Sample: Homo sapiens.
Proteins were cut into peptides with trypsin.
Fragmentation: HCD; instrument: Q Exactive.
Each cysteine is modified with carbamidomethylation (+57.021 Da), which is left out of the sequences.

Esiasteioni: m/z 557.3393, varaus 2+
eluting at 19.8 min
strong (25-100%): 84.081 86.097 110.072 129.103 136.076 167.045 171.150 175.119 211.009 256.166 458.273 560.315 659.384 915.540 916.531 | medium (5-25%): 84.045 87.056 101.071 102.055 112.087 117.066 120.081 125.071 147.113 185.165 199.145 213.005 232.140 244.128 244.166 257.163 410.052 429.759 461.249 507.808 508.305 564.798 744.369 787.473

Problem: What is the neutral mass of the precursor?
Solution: 1112.664 Da. Working: subtract the proton mass 1.00728 from the m/z, then multiply by 2.

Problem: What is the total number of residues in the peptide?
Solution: 11 residues in total.

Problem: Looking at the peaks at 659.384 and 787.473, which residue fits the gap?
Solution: The gap comes to 128.089. The residue that fits is lysine (K), residue mass 128.095.

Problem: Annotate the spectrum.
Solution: 175.119 [y1 +R] | 461.249 [y4 +TNA] | 560.315 [y5 +V] | 659.384 [y6 +V] | 787.473 [y7 +K] | 429.759 [y8 2+ +A] | 915.540 [y9 +G] | 458.273 [y9 2+] | 507.808 [y10 2+ +V] | 199.145 [b2 +VV] | 256.166 [b3 +G] | 171.150 [a2] | 257.163 [internal GAK] | 84.081 [imm K-NH3] | 87.056 [imm N] | 112.087 [imm R-NH3]

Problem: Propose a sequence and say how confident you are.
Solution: VVGAKVVTNAR (firm, 99%)

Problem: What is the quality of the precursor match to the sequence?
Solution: Compared with the calculated m/z (557.3406), the error amounts to -2.3 ppm.

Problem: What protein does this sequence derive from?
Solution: Scaffold attachment factor B1 (SAFB, Q15424), residues 432 to 442; it is shared, with other genes numbering 1.

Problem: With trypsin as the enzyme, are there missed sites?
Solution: Yes: after K5 (1 in all).

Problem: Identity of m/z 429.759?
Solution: The ion y8 2+ accounts for m/z 429.759: the last 8 residues (AKVVTNAR), charge 2+.